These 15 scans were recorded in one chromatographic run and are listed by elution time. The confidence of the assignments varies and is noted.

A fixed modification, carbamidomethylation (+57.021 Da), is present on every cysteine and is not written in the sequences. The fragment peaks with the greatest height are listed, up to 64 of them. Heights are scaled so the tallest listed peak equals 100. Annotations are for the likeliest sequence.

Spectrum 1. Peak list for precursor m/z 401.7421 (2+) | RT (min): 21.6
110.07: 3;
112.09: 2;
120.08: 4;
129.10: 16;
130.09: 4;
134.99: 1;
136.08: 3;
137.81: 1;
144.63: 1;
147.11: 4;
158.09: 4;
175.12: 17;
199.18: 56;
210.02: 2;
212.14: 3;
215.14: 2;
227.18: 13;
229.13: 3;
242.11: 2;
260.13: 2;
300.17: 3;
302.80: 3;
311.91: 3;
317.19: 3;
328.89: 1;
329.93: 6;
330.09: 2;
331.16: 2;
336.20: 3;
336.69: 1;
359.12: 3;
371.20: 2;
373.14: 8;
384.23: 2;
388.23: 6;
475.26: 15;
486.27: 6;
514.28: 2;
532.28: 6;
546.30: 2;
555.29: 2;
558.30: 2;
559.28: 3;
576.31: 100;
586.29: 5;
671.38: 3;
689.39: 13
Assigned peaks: 175.12 -> y1 +R, 317.19 -> y3 +AA, 388.23 -> y4 +A, 475.26 -> y5 +S, 576.31 -> y6 +T, 689.39 -> y7 +I, 227.18 -> b2 +II, 158.09 -> y1-NH3, 229.13 -> y2-NH3, 300.17 -> y3-NH3, 371.20 -> y4-NH3, 558.30 -> y6-H2O, 559.28 -> y6-NH3, 671.38 -> y7-H2O, 336.20 -> y7-H2O++, 336.69 -> y7-NH3++, 199.18 -> a2, 215.14 -> int IT, 242.11 -> int TSA-H2O, 260.13 -> int TSA, 331.16 -> int TSAA, 112.09 -> imm R-NH3
Candidate: IITSAAAR - 99%
Mods: none
Monoisotopic mass: 801.4709 Da
Precursor neutral mass: 801.470 Da
Residues the ladder does not order: none

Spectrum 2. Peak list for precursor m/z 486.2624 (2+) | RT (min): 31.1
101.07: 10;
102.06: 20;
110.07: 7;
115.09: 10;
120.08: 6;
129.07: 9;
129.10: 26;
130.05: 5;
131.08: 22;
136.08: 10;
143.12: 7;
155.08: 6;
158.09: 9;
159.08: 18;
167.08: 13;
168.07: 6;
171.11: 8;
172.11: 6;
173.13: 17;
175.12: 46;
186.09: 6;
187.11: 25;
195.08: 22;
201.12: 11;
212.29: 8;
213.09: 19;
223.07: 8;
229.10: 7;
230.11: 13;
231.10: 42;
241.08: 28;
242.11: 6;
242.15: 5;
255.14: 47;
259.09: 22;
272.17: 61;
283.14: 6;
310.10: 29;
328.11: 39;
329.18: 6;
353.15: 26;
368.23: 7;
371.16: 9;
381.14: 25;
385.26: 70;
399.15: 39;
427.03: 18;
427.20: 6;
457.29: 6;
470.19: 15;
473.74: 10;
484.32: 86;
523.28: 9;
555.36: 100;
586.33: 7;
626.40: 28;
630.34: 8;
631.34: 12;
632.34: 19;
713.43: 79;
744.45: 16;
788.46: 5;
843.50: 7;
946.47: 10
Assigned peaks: 175.12 -> y1 +R, 272.17 -> y2 +P, 385.26 -> y3 +L, 484.32 -> y4 +V, 555.36 -> y5 +A, 626.40 -> y6 +A, 713.43 -> y7 +S, 259.09 -> b2 +EE, 158.09 -> y1-NH3, 255.14 -> y2-NH3, 368.23 -> y3-NH3, 241.08 -> b2-H2O, 328.11 -> b3-H2O, 399.15 -> b4-H2O, 470.19 -> b5-H2O, 102.06 -> a1, 231.10 -> a2, 131.08 -> int SA-CO, 143.12 -> int AV-CO, 159.08 -> int SA, 171.11 -> int AV, 230.11 -> int SAA, 242.15 -> int AAV, 329.18 -> int SAAV
Candidate: EESAAVLPR - 99%
Mods: none
Monoisotopic mass: 970.5084 Da
Precursor neutral mass: 970.510 Da
Residues the ladder does not order: none

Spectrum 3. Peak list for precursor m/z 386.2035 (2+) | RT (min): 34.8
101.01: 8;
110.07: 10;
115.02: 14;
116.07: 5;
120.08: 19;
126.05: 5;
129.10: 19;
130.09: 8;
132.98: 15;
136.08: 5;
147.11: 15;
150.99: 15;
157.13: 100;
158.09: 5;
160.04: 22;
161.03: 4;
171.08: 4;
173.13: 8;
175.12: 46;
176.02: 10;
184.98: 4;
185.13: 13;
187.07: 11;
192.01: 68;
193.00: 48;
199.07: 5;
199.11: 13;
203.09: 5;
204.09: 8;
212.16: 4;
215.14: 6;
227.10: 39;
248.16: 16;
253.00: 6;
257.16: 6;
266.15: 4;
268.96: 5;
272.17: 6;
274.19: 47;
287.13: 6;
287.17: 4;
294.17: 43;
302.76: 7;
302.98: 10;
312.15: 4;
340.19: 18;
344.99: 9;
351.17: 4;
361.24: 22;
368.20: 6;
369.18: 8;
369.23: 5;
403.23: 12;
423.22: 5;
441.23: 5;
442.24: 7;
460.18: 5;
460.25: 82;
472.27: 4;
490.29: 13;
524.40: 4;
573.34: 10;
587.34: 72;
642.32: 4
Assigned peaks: 175.12 -> y1 +R, 274.19 -> y2 +V, 403.23 -> y3 +E, 460.25 -> y4 +G, 573.34 -> y5 +L, 287.17 -> y5++, 199.07 -> b2 +(pyro)-QS, 312.15 -> b3 +L, 369.18 -> b4 +G, 158.09 -> y1-NH3, 257.16 -> y2-NH3, 442.24 -> y4-H2O, 171.08 -> a2
Candidate: (pyro)-QSLGEVR - 99%
Mods: cyclisation to pyroglutamate on the N-terminus
Monoisotopic mass: 770.3923 Da
Precursor neutral mass: 770.392 Da
Residues the ladder does not order: Q1-S2

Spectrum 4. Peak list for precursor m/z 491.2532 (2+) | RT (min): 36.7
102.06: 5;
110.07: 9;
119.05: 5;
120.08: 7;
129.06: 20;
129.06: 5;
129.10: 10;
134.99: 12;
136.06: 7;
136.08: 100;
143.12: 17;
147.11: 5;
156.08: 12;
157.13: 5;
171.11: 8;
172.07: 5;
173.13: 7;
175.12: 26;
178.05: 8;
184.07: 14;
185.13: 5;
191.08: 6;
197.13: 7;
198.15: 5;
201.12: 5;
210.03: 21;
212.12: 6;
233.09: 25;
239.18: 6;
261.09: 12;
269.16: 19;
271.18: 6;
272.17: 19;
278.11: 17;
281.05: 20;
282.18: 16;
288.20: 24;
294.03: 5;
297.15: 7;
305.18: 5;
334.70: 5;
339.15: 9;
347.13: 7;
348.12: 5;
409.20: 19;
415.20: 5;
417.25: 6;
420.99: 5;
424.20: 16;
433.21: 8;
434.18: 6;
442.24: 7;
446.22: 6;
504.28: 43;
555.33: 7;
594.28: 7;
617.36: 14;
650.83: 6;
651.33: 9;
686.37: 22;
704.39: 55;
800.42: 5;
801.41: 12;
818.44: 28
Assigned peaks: 175.12 -> y1 +R, 288.20 -> y2 +L, 417.25 -> y3 +E, 504.28 -> y4 +S, 617.36 -> y5 +L, 704.39 -> y6 +S, 818.44 -> y7 +N, 278.11 -> b2 +YN, 271.18 -> y2-NH3, 801.41 -> y7-NH3, 261.09 -> b2-NH3, 347.13 -> b3-H2O, 348.12 -> b3-NH3, 173.13 -> int SL-CO, 201.12 -> int SL, 102.06 -> imm E, 136.08 -> imm Y
Candidate: YNSLSELR - 99%
Mods: none
Monoisotopic mass: 980.4927 Da
Precursor neutral mass: 980.492 Da
Residues the ladder does not order: none

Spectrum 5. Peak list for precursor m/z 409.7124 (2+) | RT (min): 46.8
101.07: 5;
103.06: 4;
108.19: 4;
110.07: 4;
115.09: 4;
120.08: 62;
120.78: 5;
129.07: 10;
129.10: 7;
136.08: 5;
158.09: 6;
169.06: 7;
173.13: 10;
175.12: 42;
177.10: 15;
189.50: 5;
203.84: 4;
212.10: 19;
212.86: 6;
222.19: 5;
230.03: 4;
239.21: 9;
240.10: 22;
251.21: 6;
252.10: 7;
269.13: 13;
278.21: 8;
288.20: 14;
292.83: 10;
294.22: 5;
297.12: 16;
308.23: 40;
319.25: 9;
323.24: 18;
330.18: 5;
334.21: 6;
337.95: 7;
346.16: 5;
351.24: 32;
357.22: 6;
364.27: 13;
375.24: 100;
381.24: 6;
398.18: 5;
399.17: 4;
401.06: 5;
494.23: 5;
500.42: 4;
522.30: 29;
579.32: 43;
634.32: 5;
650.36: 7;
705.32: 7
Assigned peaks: 175.12 -> y1 +R, 288.20 -> y2 +L, 375.24 -> y3 +S, 522.30 -> y4 +F, 579.32 -> y5 +G, 650.36 -> y6 +A, 169.06 -> b2 +(pyro)-QG, 240.10 -> b3 +A, 297.12 -> b4 +G, 158.09 -> y1-NH3, 357.22 -> y3-H2O, 212.10 -> a3, 269.13 -> a4, 129.07 -> int GA, 101.07 -> imm Q, 120.08 -> imm F
Candidate: (pyro)-QGAGFSLR - 99%
Mods: cyclisation to pyroglutamate on the N-terminus
Monoisotopic mass: 817.4083 Da
Precursor neutral mass: 817.410 Da
Residues the ladder does not order: Q1-G2

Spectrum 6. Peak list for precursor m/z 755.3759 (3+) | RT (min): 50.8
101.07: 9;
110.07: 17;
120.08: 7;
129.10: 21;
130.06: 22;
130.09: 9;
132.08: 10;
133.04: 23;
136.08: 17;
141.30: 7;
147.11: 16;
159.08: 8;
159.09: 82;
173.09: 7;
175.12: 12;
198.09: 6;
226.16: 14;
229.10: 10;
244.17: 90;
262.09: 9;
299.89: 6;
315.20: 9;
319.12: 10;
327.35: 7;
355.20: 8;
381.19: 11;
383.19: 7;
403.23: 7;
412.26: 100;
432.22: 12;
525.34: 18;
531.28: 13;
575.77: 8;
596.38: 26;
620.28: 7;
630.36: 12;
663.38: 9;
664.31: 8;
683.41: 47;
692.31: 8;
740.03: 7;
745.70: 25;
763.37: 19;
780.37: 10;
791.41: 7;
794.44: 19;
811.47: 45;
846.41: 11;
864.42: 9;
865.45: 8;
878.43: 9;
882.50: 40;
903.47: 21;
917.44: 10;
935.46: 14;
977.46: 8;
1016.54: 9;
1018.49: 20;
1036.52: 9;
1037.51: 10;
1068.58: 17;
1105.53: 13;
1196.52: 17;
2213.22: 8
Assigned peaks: 147.11 -> y1 +K, 244.17 -> y2 +P, 315.20 -> y3 +A, 412.26 -> y4 +P, 525.34 -> y5 +L, 596.38 -> y6 +A, 683.41 -> y7 +S, 811.47 -> y8 +Q, 882.50 -> y9 +A, 1068.58 -> y10 +W, 381.19 -> b4, 664.31 -> b7 +PGE, 763.37 -> b8 +V, 864.42 -> b9 +T, 935.46 -> b10 +A, 1036.52 -> b11 +T, 1196.52 -> b12 +C, 130.09 -> y1-NH3, 226.16 -> y2-H2O, 794.44 -> y8-NH3, 846.41 -> b9-H2O, 917.44 -> b10-H2O, 1018.49 -> b11-H2O, 129.10 -> a2, 173.09 -> int TA, 262.09 -> int TC, 383.19 -> int PGEV, 101.07 -> imm Q, 110.07 -> imm H, 133.04 -> imm C(cam), 159.09 -> imm W
Candidate: GVSHPGEVTATCWAQSALPAPK - 99%
Mods: only the fixed ones
Monoisotopic mass: 2263.1056 Da
Precursor neutral mass: 2263.106 Da
Residues the ladder does not order: G1-H4, P5-E7

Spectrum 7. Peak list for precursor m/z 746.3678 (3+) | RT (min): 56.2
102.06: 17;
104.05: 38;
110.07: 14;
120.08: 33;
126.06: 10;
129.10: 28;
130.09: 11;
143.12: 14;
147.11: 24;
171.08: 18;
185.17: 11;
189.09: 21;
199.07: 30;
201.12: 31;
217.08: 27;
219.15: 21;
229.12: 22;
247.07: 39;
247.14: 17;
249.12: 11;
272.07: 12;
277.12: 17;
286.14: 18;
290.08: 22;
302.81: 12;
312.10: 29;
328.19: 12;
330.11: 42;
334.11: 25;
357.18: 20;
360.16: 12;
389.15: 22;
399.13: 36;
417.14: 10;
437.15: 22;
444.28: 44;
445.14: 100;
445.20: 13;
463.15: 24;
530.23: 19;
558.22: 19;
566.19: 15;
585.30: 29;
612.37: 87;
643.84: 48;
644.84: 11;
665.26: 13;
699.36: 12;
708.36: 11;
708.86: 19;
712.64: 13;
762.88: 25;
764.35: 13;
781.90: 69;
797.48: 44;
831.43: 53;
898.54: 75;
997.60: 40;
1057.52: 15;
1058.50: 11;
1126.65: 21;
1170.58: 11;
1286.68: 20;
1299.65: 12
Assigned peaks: 147.11 -> y1 +K, 444.28 -> y4 +PTV, 612.37 -> y6 +PA, 797.48 -> y8 +GK, 898.54 -> y9 +T, 997.60 -> y10 +V, 1126.65 -> y11 +E, 1286.68 -> y12 +C, 643.84 -> y12++, 708.36 -> y13++ +E, 781.90 -> y14++ +F, 831.43 -> y15++ +V, 217.08 -> b2 +ES, 463.15 -> b4 +MD, 129.10 -> y1-H2O, 130.09 -> y1-NH3, 699.36 -> y13-H2O++, 199.07 -> b2-H2O, 330.11 -> b3-H2O, 445.14 -> b4-H2O, 558.22 -> b5-H2O, 102.06 -> a1, 189.09 -> a2, 201.12 -> int VT, 219.15 -> int VF-CO, 229.12 -> int DI, 247.07 -> int MD, 247.14 -> int VF, 249.12 -> int FE-CO, 272.07 -> int EC-H2O, 277.12 -> int FE, 290.08 -> int EC, 328.19 -> int DIV, 334.11 -> int SMD, 360.16 -> int MDI, 389.15 -> int CEV, 437.15 -> int FEC, 566.19 -> int FECE, 104.05 -> imm M, 120.08 -> imm F, 708.86 -> y13++ iso1
Candidate: ESMDIVFECEVTGKPAPTVK - 99%
Mods: only the fixed ones
Monoisotopic mass: 2236.0756 Da
Precursor neutral mass: 2236.082 Da
Residues the ladder does not order: E1-S2, M3-D4, G13-K14, P15-A16, P17-V19

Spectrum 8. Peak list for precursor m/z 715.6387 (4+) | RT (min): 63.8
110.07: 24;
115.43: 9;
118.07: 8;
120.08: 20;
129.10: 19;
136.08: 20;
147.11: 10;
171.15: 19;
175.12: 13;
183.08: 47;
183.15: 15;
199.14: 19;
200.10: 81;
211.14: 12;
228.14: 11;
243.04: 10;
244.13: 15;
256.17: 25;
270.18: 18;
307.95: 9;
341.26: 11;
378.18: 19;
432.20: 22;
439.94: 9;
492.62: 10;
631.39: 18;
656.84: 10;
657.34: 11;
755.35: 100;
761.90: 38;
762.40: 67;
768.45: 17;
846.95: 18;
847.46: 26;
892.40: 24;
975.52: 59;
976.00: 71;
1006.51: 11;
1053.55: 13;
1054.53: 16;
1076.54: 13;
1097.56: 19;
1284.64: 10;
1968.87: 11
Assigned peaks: 175.12 -> y1 +R, 432.20 -> y3 +PC, 755.35 -> y6 +PPE, 378.18 -> y6++, 892.40 -> y7 +H, 1076.54 -> y9 +AL, 656.84 -> y11++ +HV, 761.90 -> y13++ +PL, 846.95 -> y15++ +GL, 975.52 -> y18++ +GAE, 1053.55 -> y20++ +GV, 200.10 -> b2 +AQ, 183.08 -> b2-NH3, 171.15 -> int VV-CO, 183.15 -> int LP-CO, 199.14 -> int VV, 211.14 -> int LP, 228.14 -> int VGA, 244.13 -> int VSG, 256.17 -> int GVV, 270.18 -> int LGV, 110.07 -> imm H, 657.34 -> y11++ iso1, 762.40 -> y13++ iso1, 847.46 -> y15++ iso1
Candidate: AQLGVVVSGVGAEGLPLHVALHPPEPCR - 90%
Mods: only the fixed ones
Monoisotopic mass: 2858.5225 Da
Precursor neutral mass: 2858.526 Da
Residues the ladder does not order: A1-Q2, L3-S8, G9-V10, G11-E13, G14-L15, P16-L17, H18-V19, A20-L21, P23-E25, P26-C27

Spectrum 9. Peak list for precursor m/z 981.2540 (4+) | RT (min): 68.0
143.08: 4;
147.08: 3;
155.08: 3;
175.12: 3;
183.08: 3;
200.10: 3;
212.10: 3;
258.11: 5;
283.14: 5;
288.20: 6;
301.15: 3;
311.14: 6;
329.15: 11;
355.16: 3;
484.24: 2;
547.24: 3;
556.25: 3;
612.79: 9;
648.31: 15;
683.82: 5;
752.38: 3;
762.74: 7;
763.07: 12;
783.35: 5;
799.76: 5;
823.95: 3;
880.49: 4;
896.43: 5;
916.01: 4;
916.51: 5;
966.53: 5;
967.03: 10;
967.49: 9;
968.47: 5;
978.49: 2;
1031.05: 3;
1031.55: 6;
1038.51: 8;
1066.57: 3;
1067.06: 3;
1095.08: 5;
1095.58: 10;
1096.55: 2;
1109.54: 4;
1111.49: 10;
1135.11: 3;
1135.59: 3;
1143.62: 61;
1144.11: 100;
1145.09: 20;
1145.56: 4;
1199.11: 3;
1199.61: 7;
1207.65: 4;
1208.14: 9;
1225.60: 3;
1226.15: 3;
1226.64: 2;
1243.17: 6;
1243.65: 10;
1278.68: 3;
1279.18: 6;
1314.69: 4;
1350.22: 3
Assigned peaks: 175.12 -> y1 +R, 288.20 -> y2 +L, 978.49 -> y8, 823.95 -> y14++, 880.49 -> y15++ +L, 916.01 -> y16++ +A, 966.53 -> y17++ +T, 1031.05 -> y18++ +E, 1066.57 -> y19++ +A, 1095.08 -> y20++ +G, 1143.62 -> y21++ +P, 762.74 -> y21+++, 1207.65 -> y22++ +Q, 1243.17 -> y23++ +A, 1278.68 -> y24++ +A, 258.11 -> b3 +EAG, 329.15 -> b4 +A, 1111.49 -> b12, 183.08 -> b2-H2O, 311.14 -> b4-H2O, 301.15 -> a4, 200.10 -> int AGA, 283.14 -> int QPG, 355.16 -> int PGAE, 763.07 -> y21+++ iso1, 916.51 -> y16++ iso1, 967.03 -> y17++ iso1, 1031.55 -> y18++ iso1, 1208.14 -> y22++ iso1, 1279.18 -> y24++ iso1
Candidate: EAGAPGPATETELAAAAQPGAETALTLQGLRPETAYELR - 90%
Mods: none
Monoisotopic mass: 3920.9756 Da
Precursor neutral mass: 3920.987 Da
Residues the ladder does not order: E1-G3, P5-E12, L13-A15, T26-R31, P32-E37

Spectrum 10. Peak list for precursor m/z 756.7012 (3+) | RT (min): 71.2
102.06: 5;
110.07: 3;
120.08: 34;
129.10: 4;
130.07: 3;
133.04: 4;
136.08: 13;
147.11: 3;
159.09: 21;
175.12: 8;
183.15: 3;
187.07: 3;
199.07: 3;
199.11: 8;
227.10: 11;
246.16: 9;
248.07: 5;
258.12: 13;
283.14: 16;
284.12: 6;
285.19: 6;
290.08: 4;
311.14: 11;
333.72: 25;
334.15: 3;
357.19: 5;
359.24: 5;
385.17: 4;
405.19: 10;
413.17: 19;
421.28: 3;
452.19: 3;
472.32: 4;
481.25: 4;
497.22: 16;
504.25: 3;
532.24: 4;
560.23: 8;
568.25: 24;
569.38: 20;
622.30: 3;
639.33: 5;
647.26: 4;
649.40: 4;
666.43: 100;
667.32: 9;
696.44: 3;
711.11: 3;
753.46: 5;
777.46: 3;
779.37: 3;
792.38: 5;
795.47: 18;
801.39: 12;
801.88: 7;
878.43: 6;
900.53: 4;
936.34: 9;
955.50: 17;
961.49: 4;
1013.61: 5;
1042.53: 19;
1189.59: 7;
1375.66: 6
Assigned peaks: 175.12 -> y1 +R, 246.16 -> y2 +A, 359.24 -> y3 +I, 472.32 -> y4 +L, 569.38 -> y5 +P, 285.19 -> y5++, 666.43 -> y6 +P, 333.72 -> y6++, 795.47 -> y7 +E, 955.50 -> y8 +C, 1042.53 -> y9 +S, 1189.59 -> y10 +F, 1375.66 -> y12 +GE, 801.39 -> y14++ +PE, 311.14 -> b2 +YF, 497.22 -> b3 +W, 568.25 -> b4 +A, 667.32 -> b5 +V, 649.40 -> y6-NH3, 777.46 -> y7-H2O, 792.38 -> y14-H2O++, 283.14 -> a2, 639.33 -> a5, 187.07 -> int EG, 199.11 -> int PE-CO, 227.10 -> int PE, 248.07 -> int SC, 258.12 -> int WA, 284.12 -> int PEG, 290.08 -> int CE, 357.19 -> int WAV, 405.19 -> int FWA, 413.17 -> int PEGE, 560.23 -> int PEGEF, 647.26 -> int PEGEFS, 102.06 -> imm E, 120.08 -> imm F, 133.04 -> imm C(cam), 136.08 -> imm Y, 159.09 -> imm W
Candidate: YFWAVPEGEFSCEPPLIAR - 99%
Mods: only the fixed ones
Monoisotopic mass: 2267.0721 Da
Precursor neutral mass: 2267.082 Da
Residues the ladder does not order: Y1-F2, P6-E7, G8-E9

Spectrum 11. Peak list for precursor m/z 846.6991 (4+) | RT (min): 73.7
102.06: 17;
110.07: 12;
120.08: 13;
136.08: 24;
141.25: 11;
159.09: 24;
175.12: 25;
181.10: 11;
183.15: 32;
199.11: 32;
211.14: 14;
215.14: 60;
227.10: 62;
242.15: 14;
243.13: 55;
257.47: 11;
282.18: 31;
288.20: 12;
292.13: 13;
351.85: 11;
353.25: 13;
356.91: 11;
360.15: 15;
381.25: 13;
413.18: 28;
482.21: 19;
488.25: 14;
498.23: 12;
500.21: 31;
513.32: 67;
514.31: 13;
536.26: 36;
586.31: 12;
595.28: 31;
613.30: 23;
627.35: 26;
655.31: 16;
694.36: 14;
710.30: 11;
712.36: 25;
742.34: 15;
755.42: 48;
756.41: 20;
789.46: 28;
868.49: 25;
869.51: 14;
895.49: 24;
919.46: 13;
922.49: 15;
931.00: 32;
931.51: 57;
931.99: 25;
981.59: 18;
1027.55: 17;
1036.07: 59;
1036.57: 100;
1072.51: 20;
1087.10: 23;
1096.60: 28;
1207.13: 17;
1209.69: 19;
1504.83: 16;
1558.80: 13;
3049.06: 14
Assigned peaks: 175.12 -> y1 +R, 288.20 -> y2 +I, 513.32 -> y4 +PQ, 627.35 -> y5 +N, 755.42 -> y6 +Q, 868.49 -> y7 +I, 981.59 -> y8 +L, 1096.60 -> y9 +D, 1209.69 -> y10 +L, 1504.83 -> y13 +GTH, 895.49 -> y15++ +VW, 931.00 -> y16++ +A, 1036.07 -> y18++ +PI, 243.13 -> b2 +IE, 655.31 -> b5 +PEW, 742.34 -> b6 +S, 922.49 -> y16-NH3++, 1027.55 -> y18-NH3++, 1207.13 -> y22-NH3++, 215.14 -> a2, 181.10 -> int TP-H2O, 183.15 -> int PI-CO, 199.11 -> int TP, 211.14 -> int PI, 227.10 -> int EP, 242.15 -> int IQ, 282.18 -> int PIA, 360.15 -> int SGNT, 381.25 -> int PIAV, 413.18 -> int PEW, 500.21 -> int PEWS, 613.30 -> int PEWSI, 712.36 -> int PEWSIV, 102.06 -> imm E, 110.07 -> imm H, 159.09 -> imm W, 931.51 -> y16++ iso1, 1036.57 -> y18++ iso1
Candidate: IEPEWSIVSGNTPIAVWGTHLDLIQNPQIR - 99%
Mods: none
Monoisotopic mass: 3382.7674 Da
Precursor neutral mass: 3382.767 Da
Residues the ladder does not order: I1-E2, P3-W5, I7-T12, P13-I14, V16-W17, G18-H20, P27-Q28

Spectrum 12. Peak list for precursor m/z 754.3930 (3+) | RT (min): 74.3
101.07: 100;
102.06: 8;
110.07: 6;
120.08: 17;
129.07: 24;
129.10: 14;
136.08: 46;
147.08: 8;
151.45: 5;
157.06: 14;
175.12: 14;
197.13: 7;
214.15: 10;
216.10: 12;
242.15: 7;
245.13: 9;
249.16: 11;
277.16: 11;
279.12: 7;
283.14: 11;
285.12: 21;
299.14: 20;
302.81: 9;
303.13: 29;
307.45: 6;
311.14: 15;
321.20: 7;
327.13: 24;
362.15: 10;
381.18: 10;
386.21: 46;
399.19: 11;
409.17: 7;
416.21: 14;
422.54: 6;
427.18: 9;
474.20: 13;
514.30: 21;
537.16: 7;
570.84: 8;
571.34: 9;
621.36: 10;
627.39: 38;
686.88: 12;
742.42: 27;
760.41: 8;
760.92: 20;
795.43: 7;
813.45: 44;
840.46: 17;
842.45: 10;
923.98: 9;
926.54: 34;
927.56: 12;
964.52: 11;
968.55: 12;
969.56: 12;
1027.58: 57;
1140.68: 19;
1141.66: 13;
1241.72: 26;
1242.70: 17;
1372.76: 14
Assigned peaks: 175.12 -> y1 +R, 386.21 -> y3 +PN, 514.30 -> y4 +K, 627.39 -> y5 +L, 742.42 -> y6 +D, 813.45 -> y7 +A, 926.54 -> y8 +L, 1027.58 -> y9 +T, 1140.68 -> y10 +L, 570.84 -> y10++, 1241.72 -> y11 +T, 621.36 -> y11++, 1372.76 -> y12 +M, 686.88 -> y12++, 760.41 -> y13++ +F, 303.13 -> b3 +SSQ, 416.21 -> b4 +L, 795.43 -> y7-H2O, 157.06 -> b2-H2O, 285.12 -> b3-H2O, 399.19 -> b4-NH3, 147.08 -> a2, 214.15 -> int QL-CO, 216.10 -> int SQ, 242.15 -> int QL, 249.16 -> int LY-CO, 277.16 -> int LY, 279.12 -> int FM, 283.14 -> int YF-CO, 299.14 -> int YY-CO, 311.14 -> int YF, 327.13 -> int YY, 474.20 -> int YYF, 101.07 -> imm Q, 120.08 -> imm F, 136.08 -> imm Y, 571.34 -> y10++ iso1
Candidate: SSQLYYFMTLTLADLKPNR - 99%
Mods: none
Monoisotopic mass: 2260.1562 Da
Precursor neutral mass: 2260.157 Da
Residues the ladder does not order: S1-Q3, P17-N18

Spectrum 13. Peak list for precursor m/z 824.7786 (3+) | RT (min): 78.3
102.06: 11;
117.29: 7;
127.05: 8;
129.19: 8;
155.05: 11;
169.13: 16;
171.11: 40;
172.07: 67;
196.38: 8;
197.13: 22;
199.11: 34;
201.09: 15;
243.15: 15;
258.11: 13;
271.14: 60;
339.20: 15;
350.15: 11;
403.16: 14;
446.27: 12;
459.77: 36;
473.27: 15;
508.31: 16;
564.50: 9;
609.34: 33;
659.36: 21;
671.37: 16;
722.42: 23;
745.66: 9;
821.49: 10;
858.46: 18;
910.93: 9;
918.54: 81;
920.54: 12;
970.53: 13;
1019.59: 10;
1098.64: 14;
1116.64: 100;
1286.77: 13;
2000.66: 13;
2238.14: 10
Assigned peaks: 446.27 -> y3 +WIK, 609.34 -> y4 +Y, 722.42 -> y5 +I, 821.49 -> y6 +V, 918.54 -> y7 +P, 459.77 -> y7++, 1019.59 -> y8 +T, 1116.64 -> y9 +P, 1286.77 -> y11 +GL, 172.07 -> b2 +GN, 271.14 -> b3 +V, 1098.64 -> y9-H2O, 155.05 -> b2-NH3, 243.15 -> a3, 169.13 -> int PV-CO, 171.11 -> int GL, 197.13 -> int PV, 199.11 -> int PT, 201.09 -> int AE, 258.11 -> int AEG, 350.15 -> int YW, 403.16 -> int LEC, 473.27 -> int PVIY, 508.31 -> int PTPVI, 659.36 -> int PVIYW, 102.06 -> imm E
Candidate: GNVLSLECIAEGLPTPVIYWIK - 90%
Mods: only the fixed ones
Monoisotopic mass: 2471.3134 Da
Precursor neutral mass: 2471.314 Da
Residues the ladder does not order: G1-N2, L4-E11, G12-L13, W20-K22

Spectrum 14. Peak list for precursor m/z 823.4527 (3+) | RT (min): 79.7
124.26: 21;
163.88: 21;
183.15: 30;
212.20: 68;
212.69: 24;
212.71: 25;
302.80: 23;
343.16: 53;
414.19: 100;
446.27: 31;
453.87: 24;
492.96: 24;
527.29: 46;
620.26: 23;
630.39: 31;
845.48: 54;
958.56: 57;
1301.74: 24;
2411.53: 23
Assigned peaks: 446.27 -> y4, 630.39 -> y6 +AI, 845.48 -> y8 +NT, 958.56 -> y9 +I, 1301.74 -> y12 +TEI, 343.16 -> b3 +DVQ, 414.19 -> b4 +A, 527.29 -> b5 +I
Candidate: DVQAILPLAMDTEIINTAILTGR - 90%
Mods: none
Monoisotopic mass: 2467.3356 Da
Precursor neutral mass: 2467.336 Da
Residues the ladder does not order: D1-Q3, L6-D11, T12-I14, N16-T17, A18-I19, L20-R23

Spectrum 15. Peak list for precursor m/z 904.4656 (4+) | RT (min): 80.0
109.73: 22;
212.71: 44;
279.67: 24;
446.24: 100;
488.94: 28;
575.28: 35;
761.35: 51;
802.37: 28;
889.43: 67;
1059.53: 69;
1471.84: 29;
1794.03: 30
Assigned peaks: 446.24 -> y4, 575.28 -> y5 +E, 761.35 -> y6 +W, 1059.53 -> y9 +GIQ, 889.43 -> b9
Candidate: GVGVNEYGLPM(ox)AVAQVLSQSLAQNLGIQWEPSSR - 60%
Precursor neutral mass: 3613.833 Da

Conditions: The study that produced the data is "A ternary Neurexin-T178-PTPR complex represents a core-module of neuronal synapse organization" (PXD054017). The study covers Mus musculus and Rattus norvegicus. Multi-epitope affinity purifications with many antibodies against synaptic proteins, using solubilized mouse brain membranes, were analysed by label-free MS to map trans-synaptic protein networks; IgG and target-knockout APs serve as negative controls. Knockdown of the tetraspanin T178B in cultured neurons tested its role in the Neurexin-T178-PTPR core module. Enzymatic digestion was performed using trypsin.